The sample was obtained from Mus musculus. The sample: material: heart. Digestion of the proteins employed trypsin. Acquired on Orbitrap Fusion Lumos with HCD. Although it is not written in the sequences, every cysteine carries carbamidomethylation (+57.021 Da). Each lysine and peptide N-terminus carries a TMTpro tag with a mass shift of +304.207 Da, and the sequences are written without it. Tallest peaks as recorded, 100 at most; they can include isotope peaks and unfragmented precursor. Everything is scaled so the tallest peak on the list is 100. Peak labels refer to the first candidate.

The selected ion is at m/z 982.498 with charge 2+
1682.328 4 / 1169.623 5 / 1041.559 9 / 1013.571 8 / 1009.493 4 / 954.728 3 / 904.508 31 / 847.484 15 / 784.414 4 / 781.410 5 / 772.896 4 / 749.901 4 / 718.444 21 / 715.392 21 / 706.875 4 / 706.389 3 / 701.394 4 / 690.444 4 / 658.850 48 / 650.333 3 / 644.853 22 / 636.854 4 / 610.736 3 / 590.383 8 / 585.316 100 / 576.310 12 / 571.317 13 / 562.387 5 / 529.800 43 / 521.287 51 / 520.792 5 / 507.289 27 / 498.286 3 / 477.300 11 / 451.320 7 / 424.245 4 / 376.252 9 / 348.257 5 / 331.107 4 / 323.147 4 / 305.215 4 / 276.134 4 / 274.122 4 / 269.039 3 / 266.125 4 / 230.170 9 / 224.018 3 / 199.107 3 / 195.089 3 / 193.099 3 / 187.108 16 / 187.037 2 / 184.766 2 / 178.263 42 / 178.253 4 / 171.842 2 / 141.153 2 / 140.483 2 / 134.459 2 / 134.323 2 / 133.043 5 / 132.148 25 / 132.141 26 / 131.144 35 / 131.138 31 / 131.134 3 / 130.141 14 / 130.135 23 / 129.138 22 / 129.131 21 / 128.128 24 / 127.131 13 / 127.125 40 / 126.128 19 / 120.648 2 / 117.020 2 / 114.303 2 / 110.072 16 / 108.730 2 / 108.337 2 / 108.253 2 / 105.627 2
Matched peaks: 187.11 = y2 | 376.25 = b1 | 477.30 = b2 | 590.38 = b3 | 718.44 = b4 | 847.48 = b5 | 904.51 = b6 | 1041.56 = b7 | 521.29 = b7++ | 1169.62 = b8 | 585.32 = b8++ | 658.85 = b9++ | 715.39 = b10++ | 576.31 = b8-H2O++ | 650.33 = b9-NH3++ | 706.39 = b10-H2O++ | 706.88 = b10-NH3++ | 348.26 = a1 | 562.39 = a3 | 690.44 = a4 | 1013.57 = a7 | 195.09 = internal GH | 199.11 = internal TP | 266.13 = internal HQ | 274.12 = internal LC | 276.13 = internal QF | 323.15 = internal GHQ | 110.07 = imm(H) | 133.04 = imm(C(cam)) | 305.22 = tag ion | 126.13 = tag reporter | 127.13 = tag reporter | 127.13 = tag reporter | 128.13 = tag reporter | 129.13 = tag reporter | 129.14 = tag reporter | 130.14 = tag reporter | 130.14 = tag reporter | 131.13 = tag reporter | 131.14 = tag reporter | 131.14 = tag reporter | 132.14 = tag reporter | 132.15 = tag reporter
Rank 1: ATLQEGHQFLCSTPA
Probability correct: 0.99
Could also be: none
Chemical formula: C79[13C]7H135N21[15N]2O27S
Theoretical neutral mass: 1962.9794 Da
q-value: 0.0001
Taxon: Mus musculus
Order not fixed by the main ion series: C11-T13, P14-A15